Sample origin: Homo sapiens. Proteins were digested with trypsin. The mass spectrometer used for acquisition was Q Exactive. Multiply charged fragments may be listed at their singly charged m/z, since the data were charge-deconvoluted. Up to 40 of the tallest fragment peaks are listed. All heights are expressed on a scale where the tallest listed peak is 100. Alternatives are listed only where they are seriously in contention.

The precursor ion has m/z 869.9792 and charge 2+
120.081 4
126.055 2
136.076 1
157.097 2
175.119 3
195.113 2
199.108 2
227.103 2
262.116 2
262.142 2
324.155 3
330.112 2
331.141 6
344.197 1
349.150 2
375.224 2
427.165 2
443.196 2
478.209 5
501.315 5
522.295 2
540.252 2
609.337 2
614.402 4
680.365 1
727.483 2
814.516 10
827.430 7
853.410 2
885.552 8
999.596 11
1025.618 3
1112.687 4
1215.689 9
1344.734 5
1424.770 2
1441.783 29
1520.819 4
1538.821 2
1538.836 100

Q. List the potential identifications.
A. LSPPECLNASLLGGVLR (prob. 0.99)

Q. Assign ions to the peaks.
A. internal-GV at 157.097 | y1 at 175.119 | internal-PP at 195.113 | internal-PE-CO at 199.108 | internal-PE at 227.103 | internal-PPE at 324.155 | internal-PEC at 330.112 | internal-PPEC at 427.165 | internal-PECL at 443.196 | y5 at 501.315 | internal-PPECL at 540.252 | y6 at 614.402 | y7 at 727.483 | y8 at 814.516 | y9 at 885.552 | y10 at 999.596 | y11 at 1112.687 | y12 at 1215.689 | y13 at 1344.734 | y14-NH3 at 1424.770 | y14 at 1441.783 | y15-H2O at 1520.819 | y15 at 1538.836

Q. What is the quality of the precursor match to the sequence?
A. The calculated m/z comes out at 869.9796, for an error of -0.5 ppm.

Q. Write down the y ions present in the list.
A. y1, y5, y6, y7, y8, y9, y10, y11, y12, y13, y14 and y15.

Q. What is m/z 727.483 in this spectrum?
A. Identity of m/z 727.483: y7 - the last 7 residues (LLGGVLR), charge 1+.

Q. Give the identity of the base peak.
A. The ion y15 accounts for m/z 1538.836: the last 15 residues (PPECLNASLLGGVLR), charge 1+.